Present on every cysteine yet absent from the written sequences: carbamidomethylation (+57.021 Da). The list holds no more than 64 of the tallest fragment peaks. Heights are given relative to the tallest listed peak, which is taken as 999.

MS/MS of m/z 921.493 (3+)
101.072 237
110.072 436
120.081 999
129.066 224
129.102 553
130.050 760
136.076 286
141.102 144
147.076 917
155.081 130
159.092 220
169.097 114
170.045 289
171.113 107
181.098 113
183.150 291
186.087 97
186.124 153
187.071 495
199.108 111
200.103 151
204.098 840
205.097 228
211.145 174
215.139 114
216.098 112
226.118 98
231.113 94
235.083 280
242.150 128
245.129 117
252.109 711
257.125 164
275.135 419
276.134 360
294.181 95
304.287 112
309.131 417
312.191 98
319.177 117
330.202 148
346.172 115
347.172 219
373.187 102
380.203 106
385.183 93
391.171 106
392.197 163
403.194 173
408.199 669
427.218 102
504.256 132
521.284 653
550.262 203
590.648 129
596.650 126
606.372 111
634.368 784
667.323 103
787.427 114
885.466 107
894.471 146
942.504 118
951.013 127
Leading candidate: NHGVILPDANKAQTIQSLIGAAFGAAGQ
Estimated confidence: very likely
Mods: none
Elemental formula: C121H196N36O38
Calculated monoisotopic mass: 2761.4511 Da
Backbone bonds with an ion: 13 of 27
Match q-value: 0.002
Neutral mass: 2761.457 Da
Specificity: one end was not made by the enzyme
Order taken from the database: N1-H2, P7-S17, I19-A22
Fragment ions:
m/z 147.076: y1
m/z 204.098: y2
m/z 275.135: y3
m/z 346.172: y4
m/z 403.194: y5
m/z 550.262: y6
m/z 252.109: b2
m/z 309.131: b3
m/z 408.199: b4
m/z 521.284: b5
m/z 634.368: b6
m/z 894.471: b17 2+
m/z 951.013: b18 2+
m/z 129.066: y1-H2O
m/z 130.050: y1-NH3
m/z 186.087: y2-H2O
m/z 187.071: y2-NH3
m/z 257.125: y3-H2O
m/z 235.083: b2-NH3
m/z 391.171: b4-NH3
m/z 504.256: b5-NH3
m/z 885.466: b17-H2O 2+
m/z 942.504: b18-NH3 2+
m/z 380.203: a4
m/z 606.372: a6
m/z 171.113: internal IG
m/z 183.150: internal LP-CO
m/z 200.103: internal AQ
m/z 205.097: internal FG
m/z 211.145: internal LP
m/z 215.139: internal TI
m/z 216.098: internal QS
m/z 242.150: internal IQ
m/z 276.134: internal AFG
m/z 347.172: internal GAAF
m/z 101.072: Q immonium
m/z 110.072: H immonium
m/z 120.081: F immonium

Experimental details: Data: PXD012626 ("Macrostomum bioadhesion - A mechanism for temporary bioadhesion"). The biological source of the sample is Macrostomum lignano. The study identifies the proteins behind temporary adhesion in the flatworm Macrostomum lignano. Adhesive footprints from intact and tail-amputated worms, deglycosylated tail tissue, and lectin PNA pull-downs with blocked-lectin controls were analysed by LC-MS/MS after digestion with different proteases. Protease for the digest: trypsin. Tandem mass spectra were obtained on Q Exactive by means of HCD fragmentation.